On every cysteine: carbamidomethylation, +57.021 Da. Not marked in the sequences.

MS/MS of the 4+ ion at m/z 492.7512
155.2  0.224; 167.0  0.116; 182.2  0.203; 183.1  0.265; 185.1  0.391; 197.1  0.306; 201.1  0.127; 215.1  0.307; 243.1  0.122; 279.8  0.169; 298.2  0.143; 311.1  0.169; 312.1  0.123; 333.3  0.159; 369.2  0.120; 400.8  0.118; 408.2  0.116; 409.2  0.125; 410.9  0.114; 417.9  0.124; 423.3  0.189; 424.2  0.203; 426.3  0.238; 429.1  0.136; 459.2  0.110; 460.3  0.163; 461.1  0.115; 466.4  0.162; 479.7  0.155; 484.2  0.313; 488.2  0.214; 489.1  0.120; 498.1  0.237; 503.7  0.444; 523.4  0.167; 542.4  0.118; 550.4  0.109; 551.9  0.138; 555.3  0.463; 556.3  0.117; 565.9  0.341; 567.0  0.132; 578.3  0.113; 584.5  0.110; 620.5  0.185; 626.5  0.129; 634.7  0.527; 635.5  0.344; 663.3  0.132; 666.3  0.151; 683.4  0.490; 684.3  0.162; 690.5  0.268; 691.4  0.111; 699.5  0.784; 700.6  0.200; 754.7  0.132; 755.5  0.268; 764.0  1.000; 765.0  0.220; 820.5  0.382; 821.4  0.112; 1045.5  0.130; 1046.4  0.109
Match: QAELEEGR(+10)PQHQEQLR(+10)
Posterior probability: 0.99
Monoisotopic mass: 1966.9724 Da
Precursor error: +1.7 ppm
Bond coverage: 9 of 15
Neutral mass: 1966.976 Da
Order not shown by the fragments: Q1-L4, E6-R8, P9-Q10
Fragment matches: [(185.1, "y1 +R(+10)"), (298.2, "y2 +L"), (426.3, "y3 +Q"), (555.3, "y4 +E"), (683.4, "y5 +Q"), (410.9, "y6^2 +H"), (1045.5, "y8 +PQ"), (523.4, "y8^2"), (699.5, "y11^2 +EGR(+10)"), (764.0, "y12^2 +E"), (409.2, "y3-NH3"), (666.3, "y5-NH3"), (183.1, "b2-NH3"), (565.9, "b10-H2O^2"), (634.7, "y10^2 or b11-H2O^2"), (820.5, "y6 or y13^2"), (556.3, "y4 M+1"), (684.3, "y5 M+1"), (1046.4, "y8 M+1")]

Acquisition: Source species: Homo sapiens. Spectra were acquired on Orbitrap Fusion. Fragments were measured at unit resolution, so match them within 0.5 m/z.